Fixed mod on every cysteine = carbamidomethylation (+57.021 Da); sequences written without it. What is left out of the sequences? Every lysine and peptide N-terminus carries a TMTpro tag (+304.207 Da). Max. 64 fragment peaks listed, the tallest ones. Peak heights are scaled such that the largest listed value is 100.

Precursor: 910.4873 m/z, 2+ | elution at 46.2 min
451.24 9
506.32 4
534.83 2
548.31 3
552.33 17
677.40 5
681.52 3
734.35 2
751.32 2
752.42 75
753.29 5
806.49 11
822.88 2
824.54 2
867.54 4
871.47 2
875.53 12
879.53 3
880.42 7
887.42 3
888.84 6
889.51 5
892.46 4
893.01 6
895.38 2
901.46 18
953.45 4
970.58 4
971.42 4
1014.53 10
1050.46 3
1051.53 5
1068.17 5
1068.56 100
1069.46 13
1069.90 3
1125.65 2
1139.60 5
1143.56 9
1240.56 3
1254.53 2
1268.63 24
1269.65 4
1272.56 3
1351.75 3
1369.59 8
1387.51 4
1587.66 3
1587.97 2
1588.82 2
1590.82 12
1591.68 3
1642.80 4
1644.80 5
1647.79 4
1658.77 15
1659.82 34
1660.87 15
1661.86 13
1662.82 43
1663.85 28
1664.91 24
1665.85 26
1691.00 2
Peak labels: b6 1068.56, y4 752.42, b8 1268.63, parent-H2O^2+ 901.46, y2 552.33, b6 13C 1069.46, b4 806.49, y6 1014.53, y1 451.24, y7 1143.56, b9 1369.59, b6-NH3 1051.53, b3 677.40, y4 13C 753.29, b7 1139.60, b5 953.45, b8 13C 1269.65, y5 867.54, b2 548.31, y8 1272.56, b9-H2O 1351.75, a8 1240.56, y3 681.52, b6-H2O 1050.46, y8-H2O 1254.53, y4-H2O 734.35, y7-H2O 1125.65
Proposed sequence: SREEFDAETK
Est. probability: 99%
Calculated mass: 1818.9609 Da
Source protein: Trigger factor (tig, A0A291Q7S0)
Protein positions: 336-345
Protein's organism: Streptomyces formicae
Observed mass: 1818.960 Da

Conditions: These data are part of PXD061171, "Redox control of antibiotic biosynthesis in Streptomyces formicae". Sample species: Streptomyces formicae. Recorded for this sample: material: whole-cell biomass; medium: SFM agar; time: 5 days growth. The proteins had been digested by trypsin. Peptides were fragmented with CID and the spectra were recorded on Orbitrap Eclipse. Fragment tolerance: 0.5 m/z.